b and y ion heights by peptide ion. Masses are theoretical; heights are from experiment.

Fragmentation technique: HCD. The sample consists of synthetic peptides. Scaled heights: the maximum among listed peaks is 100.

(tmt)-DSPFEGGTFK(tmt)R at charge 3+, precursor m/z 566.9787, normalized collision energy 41
175.119 100 y1
266.692 2 y2(2+)
340.226 6 y3(2+)
345.197 63 b1
390.750 3 y4(2+)
419.261 5 y5(2+)
432.229 99 b2
447.772 65 y6(2+)
512.293 9 y7(2+)
529.282 7 b3
585.827 7 y8(2+)
634.353 44 y9(2+)
676.350 50 b4
677.869 70 y10(2+)
679.445 3 y3
762.909 25 b10(2+)
780.493 2 y4
805.393 30 b5
837.514 7 y5
862.414 8 b6
894.536 26 y6
919.436 13 b7
1020.484 7 b8
1023.578 15 y7
1167.552 5 b9
1170.647 10 y8
1267.700 5 y9

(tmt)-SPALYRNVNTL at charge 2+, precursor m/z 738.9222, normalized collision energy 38
132.102 3 y1
233.150 11 y2
317.202 100 b1
347.193 3 y3
414.255 1 b2
459.274 15 b6(2+)
485.292 21 b3
516.295 10 b7(2+)
565.830 4 b8(2+)
598.376 43 b4
622.851 12 b9(2+)
673.375 9 b10(2+)
716.405 6 y6
761.440 15 b5
879.468 5 y7
992.552 4 y8
1063.589 4 y9
1160.642 41 y10

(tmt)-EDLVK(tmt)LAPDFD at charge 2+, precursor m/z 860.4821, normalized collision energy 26
281.113 1 y2
359.213 3 b1
474.240 15 b2
493.193 18 y4
522.329 9 b5(2+)
564.230 5 y5
578.871 19 b6(2+)
587.324 4 b3
614.389 86 b7(2+)
662.916 3 b8(2+)
686.392 6 b4
720.429 100 b9(2+)
793.963 28 b10(2+)
1034.572 7 y7
1043.650 5 b5
1133.640 3 y8
1156.734 9 b6
1227.771 21 b7
1246.724 14 y9
1361.751 4 y10

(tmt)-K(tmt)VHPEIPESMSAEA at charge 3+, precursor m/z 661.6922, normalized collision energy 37
219.098 2 y2
294.218 1 b1(2+)
343.752 2 b2(2+)
412.281 32 b3(2+)
460.808 4 b4(2+)
525.329 100 b5(2+)
581.871 89 b6(2+)
587.428 7 b1
630.397 4 b7(2+)
686.497 6 b2
694.919 22 b8(2+)
738.435 13 b9(2+)
803.955 2 b10(2+)
823.555 17 b3
847.471 2 b11(2+)
1049.651 6 b5
1162.735 5 b6

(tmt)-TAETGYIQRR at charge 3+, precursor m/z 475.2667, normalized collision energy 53
166.114 1 y2(2+)
175.119 100 y1
286.685 1 y4(2+)
331.218 71 b1
368.217 1 y5(2+)
396.727 3 y6(2+)
402.255 87 b2
447.251 2 y7(2+)
459.279 4 y3
531.298 53 b3
572.363 2 y4
625.341 2 b9(2+)
632.345 15 b4
689.367 15 b5
852.430 2 b6

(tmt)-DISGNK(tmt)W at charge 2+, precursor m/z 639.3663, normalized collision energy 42
205.097 4 y1
345.197 100 b1
458.281 32 b2
537.321 5 b6(2+)
545.313 24 b3
562.355 16 y2
602.335 17 b4
676.398 10 y3
716.378 30 b5
733.419 40 y4
820.451 31 y5
933.536 23 y6

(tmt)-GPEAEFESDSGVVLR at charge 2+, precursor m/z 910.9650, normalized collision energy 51
175.119 100 y1
287.192 51 b1
288.203 15 y2
384.244 7 b2
387.271 7 y3
513.287 67 b3
543.361 5 y5
584.324 45 b4
630.393 30 y6
713.367 74 b5
745.420 1 y7
832.452 15 y8
860.435 13 b6
961.495 5 y9
989.478 6 b7
1191.537 5 b9

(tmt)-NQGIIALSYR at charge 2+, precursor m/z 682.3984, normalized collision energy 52
175.119 65 y1
338.182 8 y2
344.213 47 b1
425.214 10 y3
472.272 31 b2
529.293 100 b3
538.298 4 y4
609.336 3 y5
642.377 46 b4
722.420 2 y6
755.461 10 b5
826.498 4 b6

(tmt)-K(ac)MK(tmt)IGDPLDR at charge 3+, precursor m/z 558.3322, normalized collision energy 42
175.119 50 y1
290.146 4 y2
400.276 15 b1
403.230 1 y3
444.791 11 b3(2+)
500.283 100 y4
529.843 4 b5(2+)
531.316 6 b2
587.357 56 b6(2+)
635.883 1 b7(2+)
637.360 1 y9(2+)
672.331 2 y6
749.939 3 b9(2+)
785.415 2 y7

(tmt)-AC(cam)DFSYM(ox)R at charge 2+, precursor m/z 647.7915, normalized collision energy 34
175.119 40 y1
301.207 18 b1
461.238 6 b2
572.250 2 y4
576.265 100 b3
719.318 21 y5
723.333 15 b4
810.365 28 b5
834.345 1 y6
973.429 19 b6
994.376 3 y7
1120.464 3 b7

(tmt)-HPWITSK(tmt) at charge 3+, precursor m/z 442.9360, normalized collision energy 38
184.118 4 b1(2+)
232.645 2 b2(2+)
325.684 26 b3(2+)
367.229 100 b1
376.276 25 y1
382.226 3 b4(2+)
463.308 39 y2
464.282 8 b2
564.355 70 y3
650.361 13 b3
677.440 20 y4
763.445 1 b4
863.519 2 y5